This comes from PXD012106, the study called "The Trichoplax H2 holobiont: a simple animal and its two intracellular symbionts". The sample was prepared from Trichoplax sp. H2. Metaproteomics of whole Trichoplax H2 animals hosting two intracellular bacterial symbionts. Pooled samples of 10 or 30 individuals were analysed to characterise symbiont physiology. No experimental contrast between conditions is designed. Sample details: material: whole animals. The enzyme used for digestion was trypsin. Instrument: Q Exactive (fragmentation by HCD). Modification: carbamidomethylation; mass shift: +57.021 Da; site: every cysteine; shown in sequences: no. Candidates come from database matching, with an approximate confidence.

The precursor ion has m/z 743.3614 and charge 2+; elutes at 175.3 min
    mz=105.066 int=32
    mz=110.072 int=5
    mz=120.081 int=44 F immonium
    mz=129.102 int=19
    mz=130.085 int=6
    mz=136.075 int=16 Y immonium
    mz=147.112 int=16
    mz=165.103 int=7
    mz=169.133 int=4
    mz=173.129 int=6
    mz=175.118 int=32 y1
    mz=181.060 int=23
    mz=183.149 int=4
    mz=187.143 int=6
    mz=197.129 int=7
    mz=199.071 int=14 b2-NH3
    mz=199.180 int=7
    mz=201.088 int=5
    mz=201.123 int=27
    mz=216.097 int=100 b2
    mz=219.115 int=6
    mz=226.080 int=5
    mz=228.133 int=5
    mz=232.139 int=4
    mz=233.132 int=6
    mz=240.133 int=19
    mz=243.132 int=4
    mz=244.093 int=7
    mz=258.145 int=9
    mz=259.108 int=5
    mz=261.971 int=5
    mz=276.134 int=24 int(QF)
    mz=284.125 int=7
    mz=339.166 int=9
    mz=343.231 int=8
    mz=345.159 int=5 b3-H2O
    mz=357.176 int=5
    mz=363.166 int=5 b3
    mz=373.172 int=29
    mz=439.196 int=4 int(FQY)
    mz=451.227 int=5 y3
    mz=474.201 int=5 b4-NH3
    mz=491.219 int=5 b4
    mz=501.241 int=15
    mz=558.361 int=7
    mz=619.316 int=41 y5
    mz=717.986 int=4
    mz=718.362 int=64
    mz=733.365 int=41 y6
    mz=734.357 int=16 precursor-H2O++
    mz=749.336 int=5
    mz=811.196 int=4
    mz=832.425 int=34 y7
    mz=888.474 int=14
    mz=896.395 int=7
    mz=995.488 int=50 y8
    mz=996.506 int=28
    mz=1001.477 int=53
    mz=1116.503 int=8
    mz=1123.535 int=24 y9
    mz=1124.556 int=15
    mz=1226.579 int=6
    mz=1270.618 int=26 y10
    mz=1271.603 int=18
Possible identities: {"SQFQYVNPAFER": 0.99}
Theoretical neutral mass: 1484.7048 Da; Precursor mass error: +2.3 ppm; Matched intensity: 47%; Protein match: 3',5'-cyclic-AMP phosphodiesterase (TRIADDRAFT_54830, B3RT43); Position in protein: 165-176; Residues the ladder does not order: S1-Q2, P8-A9, F10-E11